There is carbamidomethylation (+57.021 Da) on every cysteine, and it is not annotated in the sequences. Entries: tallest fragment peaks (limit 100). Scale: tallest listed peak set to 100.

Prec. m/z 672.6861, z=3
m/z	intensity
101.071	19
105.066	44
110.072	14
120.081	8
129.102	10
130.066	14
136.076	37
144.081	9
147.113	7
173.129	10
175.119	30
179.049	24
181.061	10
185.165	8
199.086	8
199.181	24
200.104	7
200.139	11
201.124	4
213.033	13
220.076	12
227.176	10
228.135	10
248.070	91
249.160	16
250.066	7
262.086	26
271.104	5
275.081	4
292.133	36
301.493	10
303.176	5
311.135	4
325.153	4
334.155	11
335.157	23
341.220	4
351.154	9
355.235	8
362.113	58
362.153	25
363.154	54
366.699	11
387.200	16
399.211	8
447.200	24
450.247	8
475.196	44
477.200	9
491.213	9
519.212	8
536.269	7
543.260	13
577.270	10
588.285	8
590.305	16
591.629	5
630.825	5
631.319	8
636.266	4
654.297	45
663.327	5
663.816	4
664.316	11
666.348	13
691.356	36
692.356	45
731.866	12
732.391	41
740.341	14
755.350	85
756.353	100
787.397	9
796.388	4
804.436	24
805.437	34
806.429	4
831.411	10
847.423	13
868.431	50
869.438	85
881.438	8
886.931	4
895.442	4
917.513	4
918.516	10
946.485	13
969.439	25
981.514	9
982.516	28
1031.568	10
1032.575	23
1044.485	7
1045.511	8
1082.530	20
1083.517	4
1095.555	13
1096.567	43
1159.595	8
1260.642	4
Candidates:
1. LLQAQMATGGVVDPVHSHR [fairly high]
Modified residues: none | Calculated monoisotopic mass: 2015.0371 Da | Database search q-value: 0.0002 | From protein: Desmoplakin spectrin-like domain-containing protein (LOC107050955, A0A8V0Y0I0) | Protein's organism: Gallus gallus | Precursor neutral mass: 2015.036 Da
Peak labels:
y6+: 732.391
y1+: 175.119
a2+: 199.181
Q immonium: 101.071
H immonium: 110.072
y7+: 847.423
y13++: 666.348
y8+: 946.485
y14++: 731.866
y6++: 366.699
b2+: 227.176
y16++: 831.411
y11+: 1159.595
y3+: 399.211
b3+: 355.235
y4+: 536.269
y12++: 630.825
y12+: 1260.642
y17++: 895.442
y17-NH3++: 886.931

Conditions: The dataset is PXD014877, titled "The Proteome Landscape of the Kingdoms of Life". Experimental condition: organism: Gallus gallus; fraction: high-pH fraction 7. The protein sample was treated with trypsin for digestion. The instrument was Q Exactive, and the fragmentation method was HCD.